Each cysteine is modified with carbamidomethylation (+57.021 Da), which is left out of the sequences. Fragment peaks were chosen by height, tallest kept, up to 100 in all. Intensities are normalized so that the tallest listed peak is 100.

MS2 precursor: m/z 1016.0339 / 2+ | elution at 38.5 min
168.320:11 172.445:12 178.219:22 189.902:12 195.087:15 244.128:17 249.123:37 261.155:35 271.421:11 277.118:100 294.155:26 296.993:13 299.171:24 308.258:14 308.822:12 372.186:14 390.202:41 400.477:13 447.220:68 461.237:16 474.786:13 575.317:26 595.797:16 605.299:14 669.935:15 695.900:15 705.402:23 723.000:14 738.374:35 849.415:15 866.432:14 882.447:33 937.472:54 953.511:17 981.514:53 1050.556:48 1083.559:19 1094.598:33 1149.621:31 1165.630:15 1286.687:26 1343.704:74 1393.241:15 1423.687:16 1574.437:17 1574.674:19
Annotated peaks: y2 +NK 261.155; y4 +GE 447.220; y5 +K 575.317; y6 +Y 738.374; y7 +Q 866.432; y8 +A 937.472; y9 +I 1050.556; y10 +V 1149.621; y11 +H 1286.687; y12 +G 1343.704; b2 +FE 277.118; b3 +L 390.202; b4 +A 461.237; b8 882.447; b9 +V 981.514; b10 +I 1094.598; b11 +A 1165.630; y2-NH3 244.128; y7-NH3 849.415; b3-H2O 372.186; a2 249.123; internal GH 195.087; internal GHV 294.155; internal LAN 299.171
Suggested sequence: FELANIGHVIAQYKGENK (prob. 0.99)
Mass error: -2.6 ppm; Matched intensity: 72%; Protein match: Periplasmic chaperone PpiD (Fjoh_1415, A5FK18); Residues whose order the peaks leave open: F1-E2, N5-I6, G15-E16, N17-K18

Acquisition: The specimen is from Flavobacterium johnsoniae UW101. Conditions of this sample: strain: UW101; extract: SDS-PAGE gel bands, trypsin digest. Protein cleavage by trypsin. Instrument | Orbitrap Fusion Lumos.